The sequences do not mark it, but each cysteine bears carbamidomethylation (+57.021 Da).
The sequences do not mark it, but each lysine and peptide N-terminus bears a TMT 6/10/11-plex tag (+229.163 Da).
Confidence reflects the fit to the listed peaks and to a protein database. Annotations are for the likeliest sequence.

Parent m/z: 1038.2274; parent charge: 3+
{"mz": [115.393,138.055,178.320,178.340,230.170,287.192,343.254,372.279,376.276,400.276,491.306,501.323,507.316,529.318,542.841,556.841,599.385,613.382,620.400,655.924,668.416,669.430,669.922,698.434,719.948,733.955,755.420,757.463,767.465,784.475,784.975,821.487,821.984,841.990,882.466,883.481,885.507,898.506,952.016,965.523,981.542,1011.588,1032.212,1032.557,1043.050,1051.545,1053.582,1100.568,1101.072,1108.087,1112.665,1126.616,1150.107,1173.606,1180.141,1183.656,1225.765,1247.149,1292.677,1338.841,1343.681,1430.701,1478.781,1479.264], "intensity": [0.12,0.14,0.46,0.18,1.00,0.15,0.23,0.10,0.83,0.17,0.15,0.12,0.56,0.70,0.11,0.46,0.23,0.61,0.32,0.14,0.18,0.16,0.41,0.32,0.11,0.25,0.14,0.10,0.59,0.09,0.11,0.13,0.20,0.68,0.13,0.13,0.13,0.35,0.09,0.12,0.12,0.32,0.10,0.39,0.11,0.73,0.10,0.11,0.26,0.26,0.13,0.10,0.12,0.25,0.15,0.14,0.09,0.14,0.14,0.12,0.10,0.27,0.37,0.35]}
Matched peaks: y1 +K at 376.276, y2 +M at 507.316, y3 +L at 620.400, y4 +F at 767.465, y5 +M at 898.506, y6 +L at 1011.588, y7 +D at 1126.616, y8 +G at 1183.656, y9 +C at 1343.681, y10 +S at 1430.701, y19^2 at 1292.677, b1 +G at 287.192, b2 +L at 400.276, b3 +E at 529.318, b5 +PE at 755.420, b6 +K at 1112.665, b6^2 at 556.841, b7 +I at 1225.765, b7^2 at 613.382, b8 +I at 1338.841, b8^2 at 669.922, b9^2 +G at 698.434, b10^2 +A at 733.955, b11^2 +T at 784.475, b12^2 +D at 841.990, b13^2 +S at 885.507, b14^2 +C at 965.523, b16^2 +GD at 1051.545, b17^2 +L at 1108.087, b18^2 +M at 1173.606, b19^2 +F at 1247.149, a2 at 372.279, a3 at 501.323, prec-H2O^3 at 1032.212, prec-NH3^3 at 1032.557, intact tag at 230.170, b11^2 isotope at 784.975
Best hit: GLEPEKIIGATDSCGDLMFLMK
Probability correct: 0.99
Also possible: nothing close
Formula: C129[13C]12H233N28[15N]3O40S3
Calculated monoisotopic mass: 3111.6627 Da
Intensity explained: 71%
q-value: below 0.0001
Species: Homo sapiens

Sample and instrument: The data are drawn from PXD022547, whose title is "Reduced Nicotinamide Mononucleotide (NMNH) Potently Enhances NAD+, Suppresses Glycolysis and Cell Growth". This one is from Homo sapiens. Sample conditions: material: cultured cells. Proteolysis: trypsin. The measurements used Orbitrap Fusion Lumos as the mass spectrometer and HCD for fragmentation.